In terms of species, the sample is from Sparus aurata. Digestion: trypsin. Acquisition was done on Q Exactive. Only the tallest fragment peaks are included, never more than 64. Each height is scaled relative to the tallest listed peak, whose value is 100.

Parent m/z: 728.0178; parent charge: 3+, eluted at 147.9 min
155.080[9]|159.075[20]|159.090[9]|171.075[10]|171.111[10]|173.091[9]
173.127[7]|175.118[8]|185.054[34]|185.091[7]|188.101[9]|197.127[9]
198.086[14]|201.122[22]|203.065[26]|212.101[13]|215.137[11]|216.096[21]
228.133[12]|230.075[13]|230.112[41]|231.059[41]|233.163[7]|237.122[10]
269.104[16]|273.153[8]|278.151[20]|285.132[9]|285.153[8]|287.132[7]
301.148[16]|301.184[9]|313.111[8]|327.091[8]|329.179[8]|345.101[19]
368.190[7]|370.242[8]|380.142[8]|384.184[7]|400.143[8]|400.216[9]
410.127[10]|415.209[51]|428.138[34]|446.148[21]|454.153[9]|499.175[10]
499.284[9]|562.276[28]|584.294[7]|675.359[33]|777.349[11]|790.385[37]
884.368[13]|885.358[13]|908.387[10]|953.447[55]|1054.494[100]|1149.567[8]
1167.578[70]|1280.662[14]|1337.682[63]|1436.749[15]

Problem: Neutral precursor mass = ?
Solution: Neutral mass: 2181.032 Da; formula: (m/z − 1.00728) × 3.

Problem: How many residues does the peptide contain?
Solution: Residue count: 20.

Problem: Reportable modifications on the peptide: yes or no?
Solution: No modifications to list.

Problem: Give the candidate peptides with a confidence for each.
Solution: DDNTATGAVGLLTYDLFHMK (99%)

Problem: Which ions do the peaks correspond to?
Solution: int(TA-H2O) (155.080), int(TG) (159.075), int(AV) (171.111), int(TA) (173.091), int(NT-CO) (188.101), int(LT-H2O) (197.127), int(NT-H2O) (198.086), a2 (203.065), int(ATG-H2O) (212.101), int(LT) (215.137), int(NT) (216.096), int(GAV) (228.133), int(DN) (230.075), int(ATG) (230.112), b2 (231.059), int(HM) (269.104), y2 (278.151), int(FH) (285.132), int(GAVG) (285.153), int(NTA) (287.132), int(ATGA) (301.148), b3-H2O (327.091), int(TGAV) (329.179), b3 (345.101), int(TYD) (380.142), y3 (415.209), b4-H2O (428.138), b4 (446.148), b5-H2O (499.175), y4 (562.276), y9^2 (584.294), y5 (675.359), y6 (790.385), b10-H2O (884.368), b10-NH3 (885.358), y7 (953.447), y8 (1054.494), y9-H2O (1149.567), y9 (1167.578), y10 (1280.662), y11 (1337.682), y12 (1436.749)

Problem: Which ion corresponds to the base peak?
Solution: The ion observed at m/z 1054.494 is y8. It represents the last 8 residues (TYDLFHMK), charge 1+.

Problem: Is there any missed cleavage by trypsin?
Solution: Missed cleavages: none.